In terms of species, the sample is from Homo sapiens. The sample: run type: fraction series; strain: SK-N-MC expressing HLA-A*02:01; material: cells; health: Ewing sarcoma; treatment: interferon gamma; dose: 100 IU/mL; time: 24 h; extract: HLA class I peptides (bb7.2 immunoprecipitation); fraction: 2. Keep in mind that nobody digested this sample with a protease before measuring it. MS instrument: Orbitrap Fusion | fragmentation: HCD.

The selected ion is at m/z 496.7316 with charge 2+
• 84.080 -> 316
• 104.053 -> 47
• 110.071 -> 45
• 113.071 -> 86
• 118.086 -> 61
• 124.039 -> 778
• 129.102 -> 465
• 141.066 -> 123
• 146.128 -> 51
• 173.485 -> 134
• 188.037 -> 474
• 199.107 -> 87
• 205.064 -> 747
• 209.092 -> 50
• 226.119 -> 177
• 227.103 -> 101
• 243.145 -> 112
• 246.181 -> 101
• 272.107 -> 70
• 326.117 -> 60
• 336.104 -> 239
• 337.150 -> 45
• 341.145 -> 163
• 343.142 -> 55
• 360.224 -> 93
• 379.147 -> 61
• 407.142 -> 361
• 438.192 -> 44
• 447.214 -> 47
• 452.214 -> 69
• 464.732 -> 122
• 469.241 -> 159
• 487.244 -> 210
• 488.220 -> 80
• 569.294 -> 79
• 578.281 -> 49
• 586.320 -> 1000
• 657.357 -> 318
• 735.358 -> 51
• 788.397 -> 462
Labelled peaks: y1 = 118.086, y2 = 246.181, y3 = 360.224, y5 = 586.320, y6 = 657.357, y7 = 788.397, b2 = 205.064, b3 = 336.104, b4 = 407.142, b8++ = 438.192, y5-NH3 = 569.294, b2-CH4SO = 141.066, b3-CH4SO = 272.107, b4-CH4SO = 343.142, a4 = 379.147, precursor-CH4SO++ = 464.732, precursor-NH3++ = 488.220, int. PE-CO = 199.107, int. PE-H2O = 209.092, int. PE = 227.103, int. NK = 243.145, int. PEN = 341.145, int. PENK = 469.241, immonium K-NH3 = 84.080, immonium M = 104.053
Top hit: GM(ox)MAPENKV [0.99]
Modifications: oxidation on M2; Chemical formula: C40H69N11O14S2; Calculated mass: 991.4467 Da; Mass error: +2.0 ppm; Explained intensity: 65%; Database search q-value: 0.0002; Protein: Centrosomal protein of 170 kDa (CEP170, Q5SW79); Residues: 325-333; Residues whose order the peaks leave open: G1-M2, P5-E6